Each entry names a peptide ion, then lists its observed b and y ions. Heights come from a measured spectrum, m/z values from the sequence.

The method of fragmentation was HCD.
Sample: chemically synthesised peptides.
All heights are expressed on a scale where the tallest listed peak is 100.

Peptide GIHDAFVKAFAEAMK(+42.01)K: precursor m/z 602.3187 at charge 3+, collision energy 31
    <peak mz="147.113" i="39"/> <y1>
    <peak mz="171.113" i="12"/> <b2>
    <peak mz="212.103" i="4"/> <b4^2+>
    <peak mz="308.172" i="31"/> <b3>
    <peak mz="317.218" i="64"/> <y2>
    <peak mz="423.199" i="16"/> <b4>
    <peak mz="448.259" i="29"/> <y3>
    <peak mz="470.256" i="30"/> <b9^2+>
    <peak mz="494.236" i="35"/> <b5>
    <peak mz="519.296" i="46"/> <y4>
    <peak mz="533.292" i="41"/> <y9^2+>
    <peak mz="543.790" i="4"/> <b10^2+>
    <peak mz="582.826" i="8"/> <y10^2+>
    <peak mz="641.304" i="69"/> <b6>
    <peak mz="648.339" i="56"/> <y5>
    <peak mz="679.349" i="15"/> <b13^2+>
    <peak mz="691.879" i="25"/> <y12^2+>
    <peak mz="719.376" i="100"/> <y6>
    <peak mz="740.373" i="83"/> <b7>
    <peak mz="744.869" i="5"/> <b14^2+>
    <peak mz="749.392" i="74"/> <y13^2+>
    <peak mz="817.922" i="47"/> <y14^2+>
    <peak mz="866.444" i="97"/> <y7>
    <peak mz="937.481" i="95"/> <y8>
    <peak mz="939.505" i="5"/> <b9>
    <peak mz="1065.576" i="26"/> <y9>

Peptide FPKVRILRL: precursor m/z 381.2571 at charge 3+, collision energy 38
    <peak mz="132.102" i="13"/> <y1>
    <peak mz="288.203" i="10"/> <y2>
    <peak mz="335.740" i="6"/> <y5^2+>
    <peak mz="385.274" i="39"/> <y6^2+>
    <peak mz="401.287" i="19"/> <y3>
    <peak mz="449.321" i="100"/> <y7^2+>
    <peak mz="497.848" i="100"/> <y8^2+>
    <peak mz="514.371" i="19"/> <y4>

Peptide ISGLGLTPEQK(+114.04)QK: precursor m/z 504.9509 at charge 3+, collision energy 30
    <peak mz="147.113" i="18"/> <y1>
    <peak mz="201.123" i="16"/> <b2>
    <peak mz="258.145" i="21"/> <b3>
    <peak mz="275.171" i="5"/> <y2>
    <peak mz="428.250" i="19"/> <b5>
    <peak mz="436.235" i="73"/> <y6^2+>
    <peak mz="486.759" i="15"/> <y7^2+>
    <peak mz="517.309" i="15"/> <y3>
    <peak mz="541.334" i="6"/> <b6>
    <peak mz="571.812" i="4"/> <y9^2+>
    <peak mz="628.354" i="12"/> <y10^2+>
    <peak mz="642.382" i="3"/> <b7>
    <peak mz="645.368" i="13"/> <y4>
    <peak mz="656.865" i="3"/> <y11^2+>
    <peak mz="700.381" i="10"/> <y12^2+>
    <peak mz="774.410" i="12"/> <y5>
    <peak mz="871.463" i="100"/> <y6>
    <peak mz="972.511" i="26"/> <y7>
    <peak mz="1085.595" i="3"/> <y8>
    <peak mz="1142.616" i="5"/> <y9>

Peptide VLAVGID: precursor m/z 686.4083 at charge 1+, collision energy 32
    <peak mz="213.160" i="38"/> <b2>
    <peak mz="247.129" i="9"/> <y2>
    <peak mz="284.197" i="100"/> <b3>
    <peak mz="304.150" i="9"/> <y3>
    <peak mz="383.265" i="12"/> <b4>
    <peak mz="403.219" i="17"/> <y4>
    <peak mz="440.287" i="26"/> <b5>
    <peak mz="474.256" i="5"/> <y5>
    <peak mz="553.371" i="5"/> <b6>

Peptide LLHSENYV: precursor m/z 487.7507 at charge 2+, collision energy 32
    <peak mz="118.086" i="72"/> <y1>
    <peak mz="227.175" i="2"/> <b2>
    <peak mz="281.150" i="24"/> <y2>
    <peak mz="290.658" i="2"/> <b5^2+>
    <peak mz="347.680" i="6"/> <b6^2+>
    <peak mz="364.234" i="48"/> <b3>
    <peak mz="429.211" i="2"/> <b7^2+>
    <peak mz="451.266" i="13"/> <b4>
    <peak mz="580.309" i="28"/> <b5>
    <peak mz="694.352" i="100"/> <b6>
    <peak mz="857.415" i="33"/> <b7>

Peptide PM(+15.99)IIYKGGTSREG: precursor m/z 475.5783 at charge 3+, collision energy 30
    <peak mz="181.095" i="10"/> <y3^2+>
    <peak mz="245.095" i="33"/> <b2>
    <peak mz="275.135" i="1"/> <y5^2+>
    <peak mz="358.180" i="27"/> <b3>
    <peak mz="381.715" i="1"/> <b6^2+>
    <peak mz="396.204" i="16"/> <y8^2+>
    <peak mz="410.225" i="4"/> <b7^2+>
    <peak mz="448.215" i="8"/> <y4>
    <peak mz="471.264" i="24"/> <b4>
    <peak mz="477.736" i="18"/> <y9^2+>
    <peak mz="534.278" i="17"/> <y10^2+>
    <peak mz="549.263" i="8"/> <y5>
    <peak mz="590.820" i="33"/> <y11^2+>
    <peak mz="606.284" i="18"/> <y6>
    <peak mz="634.327" i="9"/> <b5>
    <peak mz="663.306" i="100"/> <y7>
    <peak mz="675.348" i="2"/> <b12^2+>
    <peak mz="791.401" i="13"/> <y8>
    <peak mz="954.464" i="9"/> <y9>
    <peak mz="1067.548" i="3"/> <y10>

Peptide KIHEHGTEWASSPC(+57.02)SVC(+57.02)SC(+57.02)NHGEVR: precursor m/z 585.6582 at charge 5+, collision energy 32
    <peak mz="127.087" i="3"/> <b3^3+>
    <peak mz="175.119" i="20"/> <y1>
    <peak mz="202.119" i="2"/> <y3^2+>
    <peak mz="242.186" i="3"/> <b2>
    <peak mz="274.187" i="37"/> <y2>
    <peak mz="299.159" i="6"/> <y5^2+>
    <peak mz="323.177" i="2"/> <b5^2+>
    <peak mz="356.180" i="4"/> <y6^2+>
    <peak mz="373.487" i="2"/> <y9^3+>
    <peak mz="373.517" i="2"/> <b9^3+>
    <peak mz="379.245" i="4"/> <b3>
    <peak mz="402.212" i="2"/> <b7^2+>
    <peak mz="403.230" i="5"/> <y3>
    <peak mz="406.510" i="4"/> <y10^3+>
    <peak mz="436.196" i="7"/> <y7^2+>
    <peak mz="460.251" i="32"/> <y4>
    <peak mz="466.733" i="16"/> <b8^2+>
    <peak mz="479.712" i="23"/> <y8^2+>
    <peak mz="508.288" i="4"/> <b4>
    <peak mz="521.215" i="92"/> <y13^3+>
    <peak mz="550.226" i="4"/> <y14^3+>
    <peak mz="559.727" i="100"/> <y9^2+>
    <peak mz="595.291" i="60"/> <b10^2+>
    <peak mz="597.310" i="19"/> <y5>
    <peak mz="609.261" i="31"/> <y10^2+>
    <peak mz="638.807" i="28"/> <b11^2+>
    <peak mz="645.347" i="5"/> <b5>
    <peak mz="652.777" i="93"/> <y11^2+>
    <peak mz="682.323" i="41"/> <b12^2+>
    <peak mz="711.353" i="15"/> <y6>
    <peak mz="730.849" i="2"/> <b13^2+>
    <peak mz="732.792" i="46"/> <y12^2+>
    <peak mz="781.319" i="42"/> <y13^2+>
    <peak mz="810.865" i="2"/> <b14^2+>
    <peak mz="824.835" i="2"/> <y14^2+>
    <peak mz="854.381" i="4"/> <b15^2+>
    <peak mz="868.351" i="2"/> <y15^2+>
    <peak mz="871.384" i="14"/> <y7>
    <peak mz="932.458" i="13"/> <b8>
    <peak mz="958.416" i="25"/> <y8>
    <peak mz="1118.447" i="19"/> <y9>
    <peak mz="1189.575" i="3"/> <b10>
    <peak mz="1217.515" i="4"/> <y10>
    <peak mz="1304.547" i="4"/> <y11>

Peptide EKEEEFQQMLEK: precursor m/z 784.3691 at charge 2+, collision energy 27
    <peak mz="147.113" i="48"/> <y1>
    <peak mz="258.145" i="56"/> <b2>
    <peak mz="276.155" i="52"/> <y2>
    <peak mz="387.187" i="56"/> <b3>
    <peak mz="389.239" i="43"/> <y3>
    <peak mz="516.230" i="22"/> <b4>
    <peak mz="520.280" i="43"/> <y4>
    <peak mz="524.733" i="6"/> <b8^2+>
    <peak mz="590.253" i="4"/> <b9^2+>
    <peak mz="645.273" i="20"/> <b5>
    <peak mz="646.795" i="4"/> <b10^2+>
    <peak mz="648.339" i="39"/> <y5>
    <peak mz="711.316" i="7"/> <b11^2+>
    <peak mz="719.848" i="46"/> <y11^2+>
    <peak mz="792.341" i="11"/> <b6>
    <peak mz="920.400" i="11"/> <b7>
    <peak mz="923.466" i="72"/> <y7>
    <peak mz="1048.458" i="11"/> <b8>
    <peak mz="1052.508" i="54"/> <y8>
    <peak mz="1179.499" i="11"/> <b9>
    <peak mz="1181.551" i="65"/> <y9>
    <peak mz="1292.583" i="24"/> <b10>
    <peak mz="1310.593" i="100"/> <y10>
    <peak mz="1421.625" i="13"/> <b11>

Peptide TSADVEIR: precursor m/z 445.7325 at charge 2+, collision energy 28
    <peak mz="175.119" i="7"/> <y1>
    <peak mz="189.087" i="36"/> <b2>
    <peak mz="288.203" i="19"/> <y2>
    <peak mz="351.693" i="2"/> <y6^2+>
    <peak mz="375.151" i="5"/> <b4>
    <peak mz="395.209" i="2"/> <y7^2+>
    <peak mz="417.246" i="18"/> <y3>
    <peak mz="516.314" i="33"/> <y4>
    <peak mz="631.341" i="51"/> <y5>
    <peak mz="702.378" i="100"/> <y6>
    <peak mz="789.410" i="29"/> <y7>

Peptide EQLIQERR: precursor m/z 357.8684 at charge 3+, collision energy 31
    <peak mz="166.114" i="13"/> <y2^2+>
    <peak mz="175.119" i="32"/> <y1>
    <peak mz="230.635" i="6"/> <y3^2+>
    <peak mz="258.108" i="6"/> <b2>
    <peak mz="294.664" i="51"/> <y4^2+>
    <peak mz="331.220" i="10"/> <y2>
    <peak mz="351.206" i="82"/> <y5^2+>
    <peak mz="371.193" i="2"/> <b3>
    <peak mz="407.748" i="100"/> <y6^2+>
    <peak mz="460.263" i="3"/> <y3>
    <peak mz="471.778" i="11"/> <y7^2+>
    <peak mz="484.277" i="2"/> <b4>
    <peak mz="588.321" i="6"/> <y4>
    <peak mz="701.405" i="2"/> <y5>

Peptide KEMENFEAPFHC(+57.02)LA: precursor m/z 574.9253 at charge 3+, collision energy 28
    <peak mz="203.139" i="6"/> <y2>
    <peak mz="258.145" i="2"/> <b2>
    <peak mz="316.639" i="3"/> <b5^2+>
    <peak mz="363.170" i="4"/> <y3>
    <peak mz="372.679" i="67"/> <y6^2+>
    <peak mz="389.185" i="11"/> <b3>
    <peak mz="390.173" i="5"/> <b6^2+>
    <peak mz="408.197" i="14"/> <y7^2+>
    <peak mz="454.695" i="12"/> <b7^2+>
    <peak mz="490.213" i="3"/> <b8^2+>
    <peak mz="500.229" i="23"/> <y4>
    <peak mz="632.271" i="49"/> <b5>
    <peak mz="647.297" i="9"/> <y5>
    <peak mz="680.803" i="3"/> <b11^2+>
    <peak mz="744.350" i="100"/> <y6>
    <peak mz="760.818" i="14"/> <b12^2+>
    <peak mz="779.339" i="54"/> <b6>
    <peak mz="815.387" i="50"/> <y7>
    <peak mz="817.361" i="8"/> <b13^2+>
    <peak mz="908.382" i="38"/> <b7>
    <peak mz="944.429" i="8"/> <y8>
    <peak mz="979.419" i="14"/> <b8>

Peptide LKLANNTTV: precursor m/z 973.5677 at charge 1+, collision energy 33
    <peak mz="242.186" i="100"/> <b2>
    <peak mz="355.270" i="70"/> <b3>
    <peak mz="426.307" i="66"/> <b4>
    <peak mz="540.350" i="42"/> <b5>
    <peak mz="654.393" i="66"/> <b6>
    <peak mz="732.389" i="29"/> <y7>
    <peak mz="755.441" i="59"/> <b7>
    <peak mz="856.489" i="30"/> <b8>
    <peak mz="860.484" i="48"/> <y8>

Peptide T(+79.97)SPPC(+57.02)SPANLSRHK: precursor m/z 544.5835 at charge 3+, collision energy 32
    <peak mz="147.113" i="15"/> <y1>
    <peak mz="377.720" i="4"/> <y6^2+>
    <peak mz="461.764" i="5"/> <y8^2+>
    <peak mz="505.281" i="4"/> <y9^2+>
    <peak mz="527.305" i="18"/> <y4>
    <peak mz="585.296" i="16"/> <y10^2+>
    <peak mz="633.822" i="100"/> <y11^2+>
    <peak mz="640.389" i="8"/> <y5>
    <peak mz="682.349" i="66"/> <y12^2+>
    <peak mz="725.865" i="13"/> <y13^2+>
    <peak mz="754.432" i="11"/> <y6>
    <peak mz="825.469" i="3"/> <y7>
    <peak mz="922.522" i="10"/> <y8>
    <peak mz="1009.554" i="7"/> <y9>
    <peak mz="1169.584" i="4"/> <y10>